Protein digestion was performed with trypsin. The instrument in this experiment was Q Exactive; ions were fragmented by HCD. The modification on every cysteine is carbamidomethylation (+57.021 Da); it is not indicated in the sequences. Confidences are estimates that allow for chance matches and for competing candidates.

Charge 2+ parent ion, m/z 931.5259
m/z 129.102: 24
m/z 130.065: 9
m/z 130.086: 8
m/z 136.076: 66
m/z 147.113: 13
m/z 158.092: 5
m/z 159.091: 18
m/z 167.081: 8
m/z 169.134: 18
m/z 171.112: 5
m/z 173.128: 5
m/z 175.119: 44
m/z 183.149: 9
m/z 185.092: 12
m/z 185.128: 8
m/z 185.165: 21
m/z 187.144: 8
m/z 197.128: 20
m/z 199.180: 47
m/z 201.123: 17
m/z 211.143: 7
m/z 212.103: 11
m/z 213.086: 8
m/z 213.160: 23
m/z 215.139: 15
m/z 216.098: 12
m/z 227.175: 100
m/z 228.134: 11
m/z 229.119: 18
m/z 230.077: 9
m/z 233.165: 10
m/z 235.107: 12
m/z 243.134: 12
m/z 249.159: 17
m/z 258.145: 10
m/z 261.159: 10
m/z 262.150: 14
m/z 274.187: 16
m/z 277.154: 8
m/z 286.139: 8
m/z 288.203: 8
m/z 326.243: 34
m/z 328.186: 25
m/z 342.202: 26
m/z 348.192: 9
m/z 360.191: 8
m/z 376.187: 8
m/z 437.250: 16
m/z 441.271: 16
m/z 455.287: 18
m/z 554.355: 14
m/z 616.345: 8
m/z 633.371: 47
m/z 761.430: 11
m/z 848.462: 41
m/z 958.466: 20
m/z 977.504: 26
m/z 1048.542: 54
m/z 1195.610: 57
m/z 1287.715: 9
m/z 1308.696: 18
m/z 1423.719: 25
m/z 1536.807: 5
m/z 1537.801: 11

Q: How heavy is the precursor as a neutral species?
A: The calculation (m/z − 1.00728) × 2 returns 1861.037 Da.

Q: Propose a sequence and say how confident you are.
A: LLVLDLFAESQPVYVR
Probability correct: 0.99

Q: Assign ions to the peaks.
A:
175.119 → y(1)
274.187 → y(2)
437.250 → y(3)
633.371 → y(5)
761.430 → y(6)
848.462 → y(7)
977.504 → y(8)
1048.542 → y(9)
1195.610 → y(10)
1308.696 → y(11)
1423.719 → y(12)
1536.807 → y(13)
227.175 → b(2)
326.243 → b(3)
554.355 → b(5)
158.092 → y(1)-NH3
616.345 → y(5)-NH3
199.180 → a(2)
169.134 → internal PV-CO
185.165 → internal LV-CO
197.128 → internal PV
201.123 → internal LD-CO
213.160 → internal LV
216.098 → internal SQ
229.119 → internal LD
233.165 → internal LF-CO
261.159 → internal LF
328.186 → internal VLD
342.202 → internal LDL
360.191 → internal PVY
376.187 → internal DLF
441.271 → internal LVLD
136.076 → Imm-Y

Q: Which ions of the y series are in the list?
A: y1, y2, y3, y5, y6, y7, y8, y9, y10, y11, y12 and y13.

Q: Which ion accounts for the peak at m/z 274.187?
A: The signal at m/z 274.187 is annotated y(2): the last 2 residues (VR), charge 1+.

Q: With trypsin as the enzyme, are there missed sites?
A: Missed sites: 0.